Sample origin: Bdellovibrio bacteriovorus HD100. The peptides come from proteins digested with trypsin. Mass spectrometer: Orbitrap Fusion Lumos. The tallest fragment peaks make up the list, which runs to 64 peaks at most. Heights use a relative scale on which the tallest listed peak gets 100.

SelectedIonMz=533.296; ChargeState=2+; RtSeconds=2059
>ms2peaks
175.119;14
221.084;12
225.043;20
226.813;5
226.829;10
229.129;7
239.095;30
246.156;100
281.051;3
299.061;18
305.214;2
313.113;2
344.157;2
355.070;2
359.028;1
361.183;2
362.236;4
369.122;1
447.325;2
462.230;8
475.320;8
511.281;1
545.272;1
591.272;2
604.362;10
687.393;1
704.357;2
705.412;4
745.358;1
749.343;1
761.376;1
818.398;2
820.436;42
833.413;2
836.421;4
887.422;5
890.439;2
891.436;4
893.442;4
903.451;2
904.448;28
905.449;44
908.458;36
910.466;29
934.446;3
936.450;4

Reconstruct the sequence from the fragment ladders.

For precursor m/z 533.296 and charge 2+: neutral mass 1064.577 Da.

The y series is read from the C-terminus and starts from water plus a proton (19.018):
y1 175.119: +156.101 = R
y2 246.156: +71.037 = A
y3 361.183: +115.027 = D
y4 462.230: +101.047 = T
y5 591.272: +129.042 = E
y6 704.357: +113.085 = L/I
MH+ exceeds the last y ion by 361.23, corresponding to G with the terminal +304.21

Start at 1.007 (a proton) and follow the b series from the N-terminus:
b1 362.236: +361.229 = G with the terminal +304.21
b2 475.320: +113.084 = L/I
b3 604.362: +129.042 = E
b4 705.412: +101.050 = T
b5 820.436: +115.024 = D
Last b -> MH+ - H2O (whole peptide): 227.14 = perhaps A + R, or L/I + N, or Q + V (order unknown)

Matched peptide: [+304.2071]-GLETDAR. Calculated mass: 1064.579 Da. Telling L from I takes more than these masses.

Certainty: very high, 99%
Annotation:
246.156,y2
820.436,b5
175.119,y1
604.362,b3
462.230,y4
475.320,b2
229.129,y2-NH3
362.236,b1
705.412,b4
361.183,y3
591.272,y5
305.214,tag ion
344.157,y3-NH3
704.357,y6
447.325,a2
687.393,b4-H2O